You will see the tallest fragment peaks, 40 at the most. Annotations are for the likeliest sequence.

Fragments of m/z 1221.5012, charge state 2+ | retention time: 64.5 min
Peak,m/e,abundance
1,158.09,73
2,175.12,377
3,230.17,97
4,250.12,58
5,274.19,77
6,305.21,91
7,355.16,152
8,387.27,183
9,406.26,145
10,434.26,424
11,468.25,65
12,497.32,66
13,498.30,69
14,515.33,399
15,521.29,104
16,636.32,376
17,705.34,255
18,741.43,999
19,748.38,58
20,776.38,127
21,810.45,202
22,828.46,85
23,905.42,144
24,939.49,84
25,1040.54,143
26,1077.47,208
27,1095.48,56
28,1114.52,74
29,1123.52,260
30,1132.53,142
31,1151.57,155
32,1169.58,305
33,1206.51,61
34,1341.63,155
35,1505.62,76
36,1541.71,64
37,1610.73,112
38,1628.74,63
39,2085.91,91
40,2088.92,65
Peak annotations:
158.09	y1-NH3+
175.12	y1+
274.19	y2+
305.21	cleaved tag
355.16	int. PEQ
387.27	y3+
406.26	a1+
434.26	b1+
468.25	int. PEQL
497.32	y4-H2O+
498.30	y4-NH3+
515.33	y4+
521.29	b2+
636.32	b3+
705.34	b4-H3PO4+
741.43	y6+
776.38	b5-H3PO4+
810.45	y7-H3PO4+
905.42	b6-H3PO4+
939.49	y8-H3PO4+
1040.54	y9-H3PO4+
1077.47	b8-H3PO4+
1169.58	y10-H3PO4+
1206.51	b9-H3PO4+
1341.63	y12-H3PO4+
1541.71	y14-H3PO4+
Leading candidate: [+304.2071]-ESDS[+79.9663]AEGDETES[+79.9663]PEQLVR (confidence 95%)
Chemical formula: C86[13C]7H151N23[15N]2O47P2 | Mass error: +1.4 ppm | Cleavages seen: 8 of 17 | Measured neutral mass: 2440.988 Da | Residues whose order the peaks leave open: S4-S12, P13-E14

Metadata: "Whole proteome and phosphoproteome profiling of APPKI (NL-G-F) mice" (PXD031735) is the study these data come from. Species sampled: Mus musculus. The sample: material: brain. Protein cleavage by trypsin. Mass spectrometer Q Exactive HF, fragmentation HCD.